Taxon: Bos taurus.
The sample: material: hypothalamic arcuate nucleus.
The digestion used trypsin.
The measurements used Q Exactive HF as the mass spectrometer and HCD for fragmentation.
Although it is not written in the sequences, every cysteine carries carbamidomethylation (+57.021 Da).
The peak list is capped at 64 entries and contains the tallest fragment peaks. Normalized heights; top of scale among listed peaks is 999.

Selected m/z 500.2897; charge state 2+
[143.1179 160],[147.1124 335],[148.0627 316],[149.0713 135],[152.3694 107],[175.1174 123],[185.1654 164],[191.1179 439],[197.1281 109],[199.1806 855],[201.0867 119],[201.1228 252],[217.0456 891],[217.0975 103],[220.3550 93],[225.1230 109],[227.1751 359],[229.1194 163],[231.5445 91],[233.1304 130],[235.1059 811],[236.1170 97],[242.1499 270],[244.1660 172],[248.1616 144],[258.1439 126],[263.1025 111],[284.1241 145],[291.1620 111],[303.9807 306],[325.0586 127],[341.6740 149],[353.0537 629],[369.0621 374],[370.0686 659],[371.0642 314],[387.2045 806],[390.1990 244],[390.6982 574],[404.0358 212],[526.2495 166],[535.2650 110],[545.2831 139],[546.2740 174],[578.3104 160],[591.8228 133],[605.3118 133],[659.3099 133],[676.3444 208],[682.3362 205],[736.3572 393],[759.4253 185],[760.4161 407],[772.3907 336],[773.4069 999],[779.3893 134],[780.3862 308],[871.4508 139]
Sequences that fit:
- IIPADLETK (98%)
Mods: none
Precursor error: +0.0 ppm
Bond coverage: 5 of 8
Source protein: Glutamate decarboxylase 1 (GAD1, Q0VCA1)
Order taken from the database: D5-E7
Peak identities: y(7) (773.4069); a(2) (199.1806); y(7)²⁺ (387.2045); b(2) (227.1751); y(1) (147.1124); y(6) (676.3444); int(PADLE) (526.2495); int(PAD) (284.1241); y(2) (248.1616); y(5) (605.3118)